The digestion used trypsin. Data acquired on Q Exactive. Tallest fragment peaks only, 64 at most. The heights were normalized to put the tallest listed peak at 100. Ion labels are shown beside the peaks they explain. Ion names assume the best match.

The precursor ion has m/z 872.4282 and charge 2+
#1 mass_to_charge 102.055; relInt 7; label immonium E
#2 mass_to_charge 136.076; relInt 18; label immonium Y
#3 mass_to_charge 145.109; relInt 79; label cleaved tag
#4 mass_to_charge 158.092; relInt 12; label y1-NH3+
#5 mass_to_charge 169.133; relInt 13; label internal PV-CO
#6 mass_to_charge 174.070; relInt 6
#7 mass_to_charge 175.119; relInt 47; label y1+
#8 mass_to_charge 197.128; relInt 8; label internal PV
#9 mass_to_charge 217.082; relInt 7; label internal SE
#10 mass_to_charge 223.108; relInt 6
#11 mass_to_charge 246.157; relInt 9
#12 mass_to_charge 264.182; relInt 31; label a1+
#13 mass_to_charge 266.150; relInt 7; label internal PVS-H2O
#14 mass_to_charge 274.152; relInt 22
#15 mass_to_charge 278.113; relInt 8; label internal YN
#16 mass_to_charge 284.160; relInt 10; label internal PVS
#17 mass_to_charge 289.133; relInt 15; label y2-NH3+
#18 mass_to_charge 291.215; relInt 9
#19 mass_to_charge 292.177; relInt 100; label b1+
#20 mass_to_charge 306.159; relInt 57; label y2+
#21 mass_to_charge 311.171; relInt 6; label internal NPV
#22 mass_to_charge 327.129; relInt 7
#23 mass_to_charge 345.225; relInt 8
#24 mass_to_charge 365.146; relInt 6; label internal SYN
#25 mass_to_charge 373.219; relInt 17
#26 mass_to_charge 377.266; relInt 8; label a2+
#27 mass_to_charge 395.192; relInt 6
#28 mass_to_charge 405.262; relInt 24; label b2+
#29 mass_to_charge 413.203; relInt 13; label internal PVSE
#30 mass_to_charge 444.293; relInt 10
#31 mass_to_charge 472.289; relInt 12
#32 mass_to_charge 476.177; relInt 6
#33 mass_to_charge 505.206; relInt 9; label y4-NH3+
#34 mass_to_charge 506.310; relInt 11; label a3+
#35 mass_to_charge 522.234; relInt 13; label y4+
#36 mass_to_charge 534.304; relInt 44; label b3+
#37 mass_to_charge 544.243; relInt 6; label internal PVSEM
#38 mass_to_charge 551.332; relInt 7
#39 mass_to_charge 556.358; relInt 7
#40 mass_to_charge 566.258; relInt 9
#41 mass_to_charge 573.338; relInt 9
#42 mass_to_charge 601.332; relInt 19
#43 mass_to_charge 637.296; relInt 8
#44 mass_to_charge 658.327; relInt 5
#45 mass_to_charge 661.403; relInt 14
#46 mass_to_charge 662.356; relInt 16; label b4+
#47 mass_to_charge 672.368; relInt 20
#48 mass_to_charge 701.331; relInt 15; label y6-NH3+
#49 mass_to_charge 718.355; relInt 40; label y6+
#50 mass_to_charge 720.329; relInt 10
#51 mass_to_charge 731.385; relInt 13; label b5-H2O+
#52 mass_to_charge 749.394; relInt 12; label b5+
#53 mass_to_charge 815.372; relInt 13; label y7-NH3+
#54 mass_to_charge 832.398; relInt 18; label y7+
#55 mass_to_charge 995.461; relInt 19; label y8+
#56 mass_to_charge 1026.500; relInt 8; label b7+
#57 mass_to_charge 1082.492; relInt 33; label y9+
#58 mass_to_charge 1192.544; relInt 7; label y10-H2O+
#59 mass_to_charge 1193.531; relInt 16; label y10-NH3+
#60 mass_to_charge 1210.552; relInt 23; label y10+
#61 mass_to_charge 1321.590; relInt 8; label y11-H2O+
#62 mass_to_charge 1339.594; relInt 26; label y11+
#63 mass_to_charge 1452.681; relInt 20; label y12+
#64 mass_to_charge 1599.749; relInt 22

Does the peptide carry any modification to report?
Yes, the peptide carries an iTRAQ 4-plex tag on the N-terminus.

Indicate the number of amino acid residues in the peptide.
A total of 13 residues.

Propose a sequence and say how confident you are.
{"[iTRAQ4plex]-FIEQSYNPVSEMR": "99%"}

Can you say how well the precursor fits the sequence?
Calculated m/z: 872.4283; error: -0.1 ppm.

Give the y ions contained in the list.
y1, y2, y4, y6, y7, y8, y9, y10, y11 and y12.

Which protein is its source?
Sodium/potassium-transporting ATPase subunit alpha-4 (Atp1a4, Q9WV27), residues 470 to 482.

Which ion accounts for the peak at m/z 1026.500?
The ion b7+ accounts for m/z 1026.500: the first 7 residues (FIEQSYN), charge 1+.